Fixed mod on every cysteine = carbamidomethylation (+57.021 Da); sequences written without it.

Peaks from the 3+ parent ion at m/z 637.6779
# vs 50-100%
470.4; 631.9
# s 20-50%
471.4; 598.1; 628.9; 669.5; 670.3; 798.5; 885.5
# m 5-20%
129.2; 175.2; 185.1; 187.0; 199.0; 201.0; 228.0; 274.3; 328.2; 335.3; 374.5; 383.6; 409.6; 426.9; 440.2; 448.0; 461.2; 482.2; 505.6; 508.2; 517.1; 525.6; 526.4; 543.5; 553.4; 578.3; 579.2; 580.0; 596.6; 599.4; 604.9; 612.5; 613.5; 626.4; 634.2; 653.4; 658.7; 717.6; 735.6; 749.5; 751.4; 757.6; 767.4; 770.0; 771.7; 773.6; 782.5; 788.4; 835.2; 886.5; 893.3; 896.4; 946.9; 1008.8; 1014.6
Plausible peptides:
1) QDEAVKILESEAQPVVR: 0.99
Formula: C82H139N23O29; Precursor error: +0.5 ppm; Backbone bonds with an ion: 7 of 16; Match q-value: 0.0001; Protein: Transaldolase (tal, A0AAX3WE21); Precursor neutral mass: 1910.012 Da
Fragment ions: 175.2: y(1) | 274.3: y(2) | 470.4: y(4) | 669.5: y(6) | 335.3: y(6)^2 | 798.5: y(7) | 885.5: y(8) | 1014.6: y(9) | 653.4: b(6)-H2O | 770.0: y(14)^2 or b(14)^2 | 631.9: precursor-H2O^3 | 471.4: y(4) M+1 | 886.5: y(8) M+1

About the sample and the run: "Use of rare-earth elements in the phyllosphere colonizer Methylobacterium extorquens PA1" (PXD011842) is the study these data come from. Origin (species): Methylorubrum extorquens PA1. Recorded for this sample: strain: PA1; material: bacterial cells; setting: in planta (Arabidopsis thaliana phyllosphere). Peptides were produced with trypsin as the protease. Instrument = Orbitrap Fusion; fragmentation = HCD. MS2 resolution: low (0.5 m/z tolerance).